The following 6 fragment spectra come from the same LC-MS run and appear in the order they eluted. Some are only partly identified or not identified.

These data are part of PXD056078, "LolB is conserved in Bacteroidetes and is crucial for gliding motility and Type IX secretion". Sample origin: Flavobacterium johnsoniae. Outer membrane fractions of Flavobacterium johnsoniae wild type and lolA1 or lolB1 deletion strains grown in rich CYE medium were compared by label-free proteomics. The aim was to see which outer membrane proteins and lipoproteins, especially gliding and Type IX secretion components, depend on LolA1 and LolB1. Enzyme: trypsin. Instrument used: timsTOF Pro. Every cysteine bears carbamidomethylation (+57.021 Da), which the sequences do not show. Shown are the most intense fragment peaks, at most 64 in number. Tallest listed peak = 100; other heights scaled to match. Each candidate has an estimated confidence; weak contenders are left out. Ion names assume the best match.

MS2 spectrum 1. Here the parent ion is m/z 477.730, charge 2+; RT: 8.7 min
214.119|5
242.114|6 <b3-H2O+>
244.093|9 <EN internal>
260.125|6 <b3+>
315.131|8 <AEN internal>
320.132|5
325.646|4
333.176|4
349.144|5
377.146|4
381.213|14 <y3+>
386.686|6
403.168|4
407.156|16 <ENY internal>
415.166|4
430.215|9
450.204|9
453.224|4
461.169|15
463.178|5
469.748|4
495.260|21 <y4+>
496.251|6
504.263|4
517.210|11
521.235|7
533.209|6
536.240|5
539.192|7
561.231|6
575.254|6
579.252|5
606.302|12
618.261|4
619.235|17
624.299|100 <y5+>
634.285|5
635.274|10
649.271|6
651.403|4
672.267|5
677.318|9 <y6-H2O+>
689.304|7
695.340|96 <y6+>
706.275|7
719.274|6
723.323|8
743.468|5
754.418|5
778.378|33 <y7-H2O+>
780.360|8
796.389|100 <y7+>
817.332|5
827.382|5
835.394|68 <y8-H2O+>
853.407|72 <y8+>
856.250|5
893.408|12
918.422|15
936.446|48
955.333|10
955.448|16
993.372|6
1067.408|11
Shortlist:
* TGTAENYAK (prob. 99%)
Modifications: none
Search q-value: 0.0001
Source protein: Peptidoglycan glycosyltransferase (Fjoh_1455, A5FJX5)

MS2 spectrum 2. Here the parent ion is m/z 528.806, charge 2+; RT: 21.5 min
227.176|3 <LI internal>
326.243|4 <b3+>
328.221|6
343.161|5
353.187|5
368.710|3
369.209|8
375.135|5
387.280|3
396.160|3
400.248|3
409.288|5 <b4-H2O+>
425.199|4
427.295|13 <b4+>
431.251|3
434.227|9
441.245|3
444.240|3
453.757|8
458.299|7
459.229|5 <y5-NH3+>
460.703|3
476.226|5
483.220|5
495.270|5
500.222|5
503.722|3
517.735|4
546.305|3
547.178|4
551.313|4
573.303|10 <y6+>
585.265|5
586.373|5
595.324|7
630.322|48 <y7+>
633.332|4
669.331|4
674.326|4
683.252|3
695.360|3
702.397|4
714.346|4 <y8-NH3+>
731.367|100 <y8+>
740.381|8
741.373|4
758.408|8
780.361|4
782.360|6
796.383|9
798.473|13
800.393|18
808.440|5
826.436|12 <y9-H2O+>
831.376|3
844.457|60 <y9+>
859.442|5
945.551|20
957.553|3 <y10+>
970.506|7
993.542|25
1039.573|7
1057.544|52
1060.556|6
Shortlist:
* VLITGPNGTGK (prob. 99%)
Modifications: none
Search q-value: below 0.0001

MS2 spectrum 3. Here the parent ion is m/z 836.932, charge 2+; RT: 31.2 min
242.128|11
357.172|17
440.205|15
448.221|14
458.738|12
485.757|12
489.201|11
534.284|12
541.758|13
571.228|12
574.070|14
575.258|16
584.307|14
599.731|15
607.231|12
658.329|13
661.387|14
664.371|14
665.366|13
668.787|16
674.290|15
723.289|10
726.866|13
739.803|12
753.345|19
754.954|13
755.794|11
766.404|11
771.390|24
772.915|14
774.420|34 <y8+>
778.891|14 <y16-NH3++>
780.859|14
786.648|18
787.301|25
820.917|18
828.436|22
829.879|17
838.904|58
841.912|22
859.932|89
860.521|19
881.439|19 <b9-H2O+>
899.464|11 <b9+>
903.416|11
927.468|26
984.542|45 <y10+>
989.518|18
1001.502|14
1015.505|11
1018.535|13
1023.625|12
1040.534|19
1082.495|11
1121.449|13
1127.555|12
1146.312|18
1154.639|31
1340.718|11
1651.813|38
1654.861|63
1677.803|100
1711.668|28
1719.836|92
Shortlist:
* VTDQTGSPLPGATVMAK (prob. 60%)
* something unlisted (prob. 40%)

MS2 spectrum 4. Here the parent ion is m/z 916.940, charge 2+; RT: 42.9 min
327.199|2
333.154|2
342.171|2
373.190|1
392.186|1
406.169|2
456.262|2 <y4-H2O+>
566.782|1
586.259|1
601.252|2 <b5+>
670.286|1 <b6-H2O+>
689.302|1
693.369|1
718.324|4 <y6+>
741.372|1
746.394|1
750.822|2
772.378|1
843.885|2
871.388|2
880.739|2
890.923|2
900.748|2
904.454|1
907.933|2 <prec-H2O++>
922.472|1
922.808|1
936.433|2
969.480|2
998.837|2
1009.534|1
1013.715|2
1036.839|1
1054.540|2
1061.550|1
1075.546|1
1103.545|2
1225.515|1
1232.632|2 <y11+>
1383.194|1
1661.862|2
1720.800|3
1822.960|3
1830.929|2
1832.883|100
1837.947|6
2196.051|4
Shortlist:
* LGWDESSINIDEVAER (prob. 60%)
* something unlisted (prob. 40%)

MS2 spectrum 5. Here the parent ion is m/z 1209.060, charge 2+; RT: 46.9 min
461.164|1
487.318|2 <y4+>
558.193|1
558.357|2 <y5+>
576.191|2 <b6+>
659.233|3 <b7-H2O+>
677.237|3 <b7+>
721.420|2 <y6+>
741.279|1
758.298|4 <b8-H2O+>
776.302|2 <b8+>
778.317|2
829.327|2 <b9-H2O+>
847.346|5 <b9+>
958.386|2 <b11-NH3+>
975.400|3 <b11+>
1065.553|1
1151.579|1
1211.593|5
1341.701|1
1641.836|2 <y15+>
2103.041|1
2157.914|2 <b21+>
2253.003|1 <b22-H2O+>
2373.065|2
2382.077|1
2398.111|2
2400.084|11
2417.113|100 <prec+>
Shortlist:
* DSDGSNTVAGATNYDDLYANILK (prob. 90%)
Modifications: none
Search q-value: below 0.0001
Source protein: Uncharacterized lipoprotein YddW, UPF0748 family (SAMN05444388_102369, A0A1M5J3A6)

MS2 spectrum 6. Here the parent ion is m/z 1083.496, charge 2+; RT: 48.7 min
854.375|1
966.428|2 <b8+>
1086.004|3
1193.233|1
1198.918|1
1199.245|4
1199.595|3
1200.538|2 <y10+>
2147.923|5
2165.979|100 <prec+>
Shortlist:
* (-17.03)-QINDHDFIFVNSFNEESK (prob. 60%)
* something unlisted (prob. 40%)